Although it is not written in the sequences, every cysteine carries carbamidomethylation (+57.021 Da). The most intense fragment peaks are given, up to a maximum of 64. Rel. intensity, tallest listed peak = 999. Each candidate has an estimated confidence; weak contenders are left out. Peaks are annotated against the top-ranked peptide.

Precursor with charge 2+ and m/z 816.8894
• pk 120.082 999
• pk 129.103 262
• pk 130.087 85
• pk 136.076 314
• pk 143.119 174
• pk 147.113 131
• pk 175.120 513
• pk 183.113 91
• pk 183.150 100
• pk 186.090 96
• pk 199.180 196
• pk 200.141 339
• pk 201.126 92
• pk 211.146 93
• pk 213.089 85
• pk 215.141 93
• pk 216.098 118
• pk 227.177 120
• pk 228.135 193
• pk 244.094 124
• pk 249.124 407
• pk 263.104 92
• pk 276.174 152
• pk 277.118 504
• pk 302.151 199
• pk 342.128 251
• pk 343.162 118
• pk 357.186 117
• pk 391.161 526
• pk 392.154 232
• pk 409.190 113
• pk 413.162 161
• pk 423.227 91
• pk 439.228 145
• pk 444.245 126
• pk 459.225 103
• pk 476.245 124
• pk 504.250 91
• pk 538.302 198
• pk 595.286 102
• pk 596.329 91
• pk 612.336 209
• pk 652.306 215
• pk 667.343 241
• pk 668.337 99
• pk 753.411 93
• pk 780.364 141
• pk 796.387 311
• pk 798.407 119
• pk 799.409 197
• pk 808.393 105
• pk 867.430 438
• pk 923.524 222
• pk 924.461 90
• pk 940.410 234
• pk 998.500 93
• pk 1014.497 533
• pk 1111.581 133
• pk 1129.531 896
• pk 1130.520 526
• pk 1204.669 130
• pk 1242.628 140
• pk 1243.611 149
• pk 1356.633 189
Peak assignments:
mz,ion
175.120,y1
439.228,y3
538.302,y4
667.343,y5
796.387,y6
867.430,y7
1014.497,y8
1129.531,y9
1356.633,y11
277.118,b2
391.161,b3
504.250,b4
249.124,a2
200.141,internal-NI-28
216.098,internal-Q[Deamidated]N-28
228.135,internal-NI
244.094,internal-Q[Deamidated]N
263.104,internal-DF
343.162,internal-NID
120.082,imm(F)
136.076,imm(Y)
Peptide: FQ[Deamidated]NIDFAEEVYTR
Confidence in the match: 98%
Modifications: deamidation on Q2 | Precursor error: +10.7 ppm | Bond coverage: 10 of 12 | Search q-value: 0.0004 | Measured neutral mass: 1631.764 Da

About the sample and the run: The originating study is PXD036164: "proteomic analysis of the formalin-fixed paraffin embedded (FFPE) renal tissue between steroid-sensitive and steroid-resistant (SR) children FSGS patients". The analysed material came from Homo sapiens. Recorded for this sample: material: kidney biopsy, formalin-fixed paraffin-embedded; clinical group: focal segmental glomerulosclerosis (children). Protease for the digest: trypsin. Recorded with HCD fragmentation (instrument: Q Exactive HF).